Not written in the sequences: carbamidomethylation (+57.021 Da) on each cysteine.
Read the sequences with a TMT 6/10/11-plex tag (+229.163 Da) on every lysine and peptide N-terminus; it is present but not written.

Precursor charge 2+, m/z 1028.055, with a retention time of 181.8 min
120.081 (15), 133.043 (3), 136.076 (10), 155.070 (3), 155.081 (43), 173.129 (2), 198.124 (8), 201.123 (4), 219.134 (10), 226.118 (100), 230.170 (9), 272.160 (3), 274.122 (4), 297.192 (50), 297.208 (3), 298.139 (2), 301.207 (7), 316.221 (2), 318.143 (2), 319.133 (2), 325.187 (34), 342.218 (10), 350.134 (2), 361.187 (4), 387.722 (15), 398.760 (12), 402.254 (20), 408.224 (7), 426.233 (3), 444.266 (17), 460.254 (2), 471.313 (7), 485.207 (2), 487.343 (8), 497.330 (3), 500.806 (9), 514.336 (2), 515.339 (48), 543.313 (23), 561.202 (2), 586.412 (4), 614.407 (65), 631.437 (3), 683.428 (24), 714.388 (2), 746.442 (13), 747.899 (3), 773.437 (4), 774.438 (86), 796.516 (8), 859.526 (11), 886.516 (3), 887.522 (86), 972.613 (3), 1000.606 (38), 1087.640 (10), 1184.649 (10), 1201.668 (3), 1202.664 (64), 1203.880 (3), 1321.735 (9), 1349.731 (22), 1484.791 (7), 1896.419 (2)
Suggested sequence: ATLVCLISDFYPGAVTV, 99%
Elemental formula: C92[13C]4H152N19[15N]O27S; Explained intensity: 77%; Backbone bonds with an ion: 12 of 16; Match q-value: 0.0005; Observed mass: 2054.095 Da; Termini: one end was not made by the enzyme; Stretches of unproven order: P12-V15, T16-V17
Labelled peaks: 219.13: y2, 543.31: y6, 301.21: b1, 402.25: b2, 515.34: b3, 614.41: b4, 774.44: b5, 887.52: b6, 1000.61: b7, 1087.64: b8, 1202.66: b9, 1349.73: b10, 201.12: y2-H2O, 497.33: b3-H2O, 1184.65: b9-H2O, 487.34: a3, 586.41: a4, 746.44: a5, 859.53: a6, 972.61: a7, 1321.74: a10, 155.08: internal PG, 226.12: internal PGA, 272.16: internal AVT, 274.12: internal CL, 318.14: internal YPG, 325.19: internal PGAV, 350.13: internal SDF, 426.23: internal PGAVT, 120.08: immonium F, 133.04: immonium C(cam), 136.08: immonium Y, 230.17: intact tag

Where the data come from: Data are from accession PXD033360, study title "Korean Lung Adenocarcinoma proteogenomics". The sample material stems from Homo sapiens. Sample conditions: material: lung tissue; clinical group: never-smoker lung adenocarcinoma without EGFR or ALK alteration; extract: tryptic peptides, high-pH reversed-phase fraction, global proteome; fraction: 11. Enzymatic digestion was performed using trypsin. The instrument was Q Exactive, and the fragmentation method was HCD.